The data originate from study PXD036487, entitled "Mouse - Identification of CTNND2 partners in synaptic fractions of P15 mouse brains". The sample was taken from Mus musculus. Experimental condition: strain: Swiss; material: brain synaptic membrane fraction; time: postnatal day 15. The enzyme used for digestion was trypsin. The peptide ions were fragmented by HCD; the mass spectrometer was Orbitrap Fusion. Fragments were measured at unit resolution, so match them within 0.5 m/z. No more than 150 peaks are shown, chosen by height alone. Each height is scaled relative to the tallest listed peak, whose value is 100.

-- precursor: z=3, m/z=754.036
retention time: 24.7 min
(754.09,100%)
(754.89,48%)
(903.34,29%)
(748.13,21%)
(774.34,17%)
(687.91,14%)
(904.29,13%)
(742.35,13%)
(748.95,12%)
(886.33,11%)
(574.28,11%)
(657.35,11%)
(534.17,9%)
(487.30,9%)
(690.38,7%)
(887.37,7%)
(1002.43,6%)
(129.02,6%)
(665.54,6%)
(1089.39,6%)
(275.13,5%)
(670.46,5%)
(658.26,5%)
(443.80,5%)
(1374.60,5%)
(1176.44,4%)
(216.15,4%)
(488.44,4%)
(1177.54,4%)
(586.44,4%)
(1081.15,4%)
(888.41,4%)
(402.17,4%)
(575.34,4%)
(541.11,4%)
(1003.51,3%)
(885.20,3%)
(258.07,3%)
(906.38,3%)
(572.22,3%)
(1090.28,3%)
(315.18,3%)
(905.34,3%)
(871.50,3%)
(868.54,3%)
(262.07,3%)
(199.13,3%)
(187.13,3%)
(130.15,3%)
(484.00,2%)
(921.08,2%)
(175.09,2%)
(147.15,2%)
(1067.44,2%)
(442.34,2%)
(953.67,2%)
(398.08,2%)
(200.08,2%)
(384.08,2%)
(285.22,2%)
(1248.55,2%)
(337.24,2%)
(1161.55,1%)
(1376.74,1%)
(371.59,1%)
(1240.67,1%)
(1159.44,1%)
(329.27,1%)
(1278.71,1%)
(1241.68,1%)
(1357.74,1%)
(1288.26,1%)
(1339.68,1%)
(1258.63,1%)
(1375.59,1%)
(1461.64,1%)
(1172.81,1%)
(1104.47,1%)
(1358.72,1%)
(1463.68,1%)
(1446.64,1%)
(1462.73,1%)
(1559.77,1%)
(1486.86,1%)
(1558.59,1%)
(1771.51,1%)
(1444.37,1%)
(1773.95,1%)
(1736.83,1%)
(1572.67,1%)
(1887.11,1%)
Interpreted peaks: 147.15 [y(1)]; 275.13 [y(2)]; 487.30 [y(4)]; 574.28 [y(5)]; 774.34 [y(7)]; 903.34 [y(8)]; 1002.43 [y(9)]; 1089.39 [y(10)]; 1176.44 [y(11)]; 1374.60 [y(13)]; 687.91 [y(13) 2+]; 1461.64 [y(14)]; 1081.15 [y(21) 2+]; 187.13 [b(2)]; 315.18 [b(3)]; 402.17 [b(4)]; 886.33 [b(9)]; 443.80 [b(9) 2+]; 586.44 [b(12) 2+]; 1258.63 [b(13)]; 1357.74 [b(14)]; 1773.95 [b(18)]; 129.02 [y(1)-H2O]; 258.07 [y(2)-NH3]; 1159.44 [y(11)-NH3]; 921.08 [y(18)-H2O 2+]; 1067.44 [b(11)-NH3]; 1240.67 [b(13)-H2O]; 1339.68 [b(14)-H2O]; 670.46 [b(14)-H2O 2+]; 572.22 [a(6)]; 534.17 [b(11)-H2O 2+ or b(11)-NH3 2+]; 748.13 [parent-H2O 3+]; 575.34 [y(5) iso1]; 904.29 [y(8) iso1]; 1003.51 [y(9) iso1]; 1090.28 [y(10) iso1]; 1177.54 [y(11) iso1]; 1241.68 [b(13)-H2O iso1]; 1358.72 [b(14) iso1]; 1375.59 [y(13) iso1]; 1462.73 [y(14) iso1]
Peptide call: VSKSPTAQSPTSSVEAESPDQK [0.99]
PTMs: none
Chemical formula: C93H154N26O39
Theoretical neutral mass: 2259.0866 Da
Cleavages seen: 15 of 21
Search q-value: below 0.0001
Organism: Mus musculus
Measured neutral mass: 2259.086 Da